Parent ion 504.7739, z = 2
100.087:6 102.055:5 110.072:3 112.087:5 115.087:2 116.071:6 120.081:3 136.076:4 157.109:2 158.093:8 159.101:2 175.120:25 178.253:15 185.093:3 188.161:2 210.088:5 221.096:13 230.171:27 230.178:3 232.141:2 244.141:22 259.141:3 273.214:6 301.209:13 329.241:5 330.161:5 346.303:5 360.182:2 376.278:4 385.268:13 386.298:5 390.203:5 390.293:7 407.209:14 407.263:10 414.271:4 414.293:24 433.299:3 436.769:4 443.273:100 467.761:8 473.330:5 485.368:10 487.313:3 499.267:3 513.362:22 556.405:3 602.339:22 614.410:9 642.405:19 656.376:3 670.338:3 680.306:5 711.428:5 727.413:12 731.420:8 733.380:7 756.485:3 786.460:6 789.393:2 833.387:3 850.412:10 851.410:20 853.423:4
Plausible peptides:
1) [+229.1629]-VASDMTR 90%
PTMs: a TMT 6/10/11-plex tag on the N-terminus; Molecular formula: C38[13C]4H74N11[15N]O14S; Calculated monoisotopic mass: 1007.5273 Da; Share of listed intensity explained: 21%; Bonds covered: 5 of 6; Protein: Ribonucleoside-diphosphate reductase (Dhaf_0267, B8G0R6); Position in protein: 353-359
Interpreted peaks:
mz,ion
175.12,y1+
407.21,y3+
680.31,y6+
329.24,b1+
487.31,b3+
602.34,b4+
733.38,b5+
157.11,y1-H2O+
158.09,y1-NH3+
259.14,y2-NH3+
112.09,immonium R-NH3
230.17,intact tag

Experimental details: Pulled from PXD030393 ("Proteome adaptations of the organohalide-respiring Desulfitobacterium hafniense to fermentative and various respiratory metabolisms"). Sample organism: Desulfitobacterium hafniense DCB-2. The sample: strain: DCB-2; material: cells; extract: OFF-Gel peptide fraction; fraction: 06. Enzyme: trypsin. MS2 spectra: HCD, acquired on Orbitrap Fusion Lumos.